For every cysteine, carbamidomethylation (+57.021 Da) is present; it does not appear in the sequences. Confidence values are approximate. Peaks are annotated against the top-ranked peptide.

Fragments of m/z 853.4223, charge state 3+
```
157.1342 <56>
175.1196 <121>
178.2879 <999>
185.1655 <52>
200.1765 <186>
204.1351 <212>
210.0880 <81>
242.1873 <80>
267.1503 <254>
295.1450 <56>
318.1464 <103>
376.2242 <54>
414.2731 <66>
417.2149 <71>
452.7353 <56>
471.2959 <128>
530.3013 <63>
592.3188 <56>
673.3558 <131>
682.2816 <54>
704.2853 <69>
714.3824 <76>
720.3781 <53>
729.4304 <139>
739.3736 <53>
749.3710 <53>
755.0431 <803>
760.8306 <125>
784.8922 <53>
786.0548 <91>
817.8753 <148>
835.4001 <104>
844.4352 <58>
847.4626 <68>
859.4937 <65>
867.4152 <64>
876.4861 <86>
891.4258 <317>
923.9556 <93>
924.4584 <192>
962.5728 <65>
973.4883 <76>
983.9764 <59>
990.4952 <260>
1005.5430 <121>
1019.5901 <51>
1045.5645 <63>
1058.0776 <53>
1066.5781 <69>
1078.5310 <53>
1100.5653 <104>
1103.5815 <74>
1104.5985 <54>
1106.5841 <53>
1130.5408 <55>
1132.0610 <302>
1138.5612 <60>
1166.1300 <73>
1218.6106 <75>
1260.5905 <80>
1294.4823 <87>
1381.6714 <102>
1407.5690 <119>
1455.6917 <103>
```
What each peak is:
mz,ion
157.1342,a2+
204.1351,y2+
414.2731,y4+
471.2959,y5+
592.3188,b5+
673.3558,y7+
720.3781,b6+
891.4258,y8+
973.4883,b9-H2O+
983.9764,y18++
990.4952,y9+
1078.5310,b10+
1103.5815,y10+
1218.6106,y11+
1381.6714,y12+
1455.6917,b13+
Top hit: LAMYIQGVDSVYDLVW[Dioxidation]SDGPLGK
Confidence: very likely, 90%
Close rivals: none in contention
Calculated mass: 2557.2410 Da | Precursor mass error: +1.6 ppm | Explained intensity: 23% | Organism: Escherichia coli

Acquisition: The sample was taken from Escherichia coli. Sample conditions: fraction: peptide SEC fraction 7. Proteolytic enzyme: trypsin. Note that the data were acquired on Orbitrap Fusion Lumos with HCD fragmentation.